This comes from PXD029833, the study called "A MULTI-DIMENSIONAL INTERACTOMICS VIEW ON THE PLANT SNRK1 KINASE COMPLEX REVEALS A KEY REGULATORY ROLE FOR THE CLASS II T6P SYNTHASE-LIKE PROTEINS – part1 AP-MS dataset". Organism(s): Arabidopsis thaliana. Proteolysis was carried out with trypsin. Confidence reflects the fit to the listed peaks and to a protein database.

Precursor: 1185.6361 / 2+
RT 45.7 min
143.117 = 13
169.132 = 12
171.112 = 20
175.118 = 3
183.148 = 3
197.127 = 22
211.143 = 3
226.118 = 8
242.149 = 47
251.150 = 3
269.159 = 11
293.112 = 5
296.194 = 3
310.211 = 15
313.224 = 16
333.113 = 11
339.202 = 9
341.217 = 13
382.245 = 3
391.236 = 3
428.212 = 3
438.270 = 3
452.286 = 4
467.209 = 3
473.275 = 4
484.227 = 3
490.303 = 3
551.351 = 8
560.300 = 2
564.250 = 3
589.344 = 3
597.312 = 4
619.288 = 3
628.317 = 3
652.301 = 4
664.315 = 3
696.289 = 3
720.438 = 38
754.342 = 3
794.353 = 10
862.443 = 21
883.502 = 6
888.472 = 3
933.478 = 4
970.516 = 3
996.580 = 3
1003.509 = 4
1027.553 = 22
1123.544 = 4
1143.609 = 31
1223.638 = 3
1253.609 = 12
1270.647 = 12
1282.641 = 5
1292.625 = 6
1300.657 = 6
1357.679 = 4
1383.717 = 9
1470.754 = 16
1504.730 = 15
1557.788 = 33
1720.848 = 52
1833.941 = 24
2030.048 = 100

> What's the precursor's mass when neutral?
By the relation M = (m/z − 1.00728) × 2, M is 2369.258 Da.

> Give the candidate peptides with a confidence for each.
VAAVPVIYSSLQDGSYPQLLHL - 99%

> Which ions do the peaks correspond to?
a2 (143.12); internal VP-CO (169.13); b2 (171.11); internal VP (197.13); internal PQ (226.12); b3 (242.15); y2-H2O (251.15); y2 (269.16); internal VPV (296.19); internal PVI (310.21); a4 (313.22); internal PQL (339.20); b4 (341.22); y3 (382.25); b5 (438.27); internal PQLL (452.29); internal PVIY (473.28); internal PQLLH (589.34); y6 (720.44); y7 (883.50); y9 (1027.55); y11-NH3 (1253.61); y11 (1270.65); y12 (1383.72); y13 (1470.75); y14 (1557.79); y15 (1720.85); y16 (1833.94); y18 (2030.05)

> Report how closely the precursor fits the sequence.
theoretical_mz=1185.6388; error=-2.3 ppm.

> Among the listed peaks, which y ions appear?
y2, y3, y6, y7, y9, y11, y12, y13, y14, y15, y16 and y18.